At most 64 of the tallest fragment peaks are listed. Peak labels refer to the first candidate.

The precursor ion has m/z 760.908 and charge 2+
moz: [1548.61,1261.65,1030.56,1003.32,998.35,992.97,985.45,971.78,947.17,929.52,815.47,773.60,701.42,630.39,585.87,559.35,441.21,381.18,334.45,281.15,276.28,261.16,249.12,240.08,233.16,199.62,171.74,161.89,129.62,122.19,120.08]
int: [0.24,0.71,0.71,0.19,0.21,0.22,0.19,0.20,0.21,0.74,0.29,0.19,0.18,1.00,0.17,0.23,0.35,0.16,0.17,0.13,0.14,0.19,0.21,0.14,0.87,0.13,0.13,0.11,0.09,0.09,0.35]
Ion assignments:
559.35,y5
630.39,y6 +A
701.42,y7 +A
815.47,y8 +N
929.52,y9 +N
1030.56,y10 +T
261.16,b2 +LF
233.16,a2
120.08,imm. F
Interpretation: LFETTNNAAATVIR
Conf.: almost certain
Alternatives: none
PTMs: none
Molecular formula: C66H109N19O22
Theoretical neutral mass: 1519.7995 Da
Share of listed intensity explained: 51%

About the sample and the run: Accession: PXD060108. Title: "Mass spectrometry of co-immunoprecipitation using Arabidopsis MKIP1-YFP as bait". The sample comes from Arabidopsis thaliana. Sample details: strain: Col-0; extract: anti-YFP co-immunoprecipitate. Digest: trypsin. Acquisition was done on Q Exactive. Where isotope peaks gave a fragment's charge, it was converted to its singly charged m/z.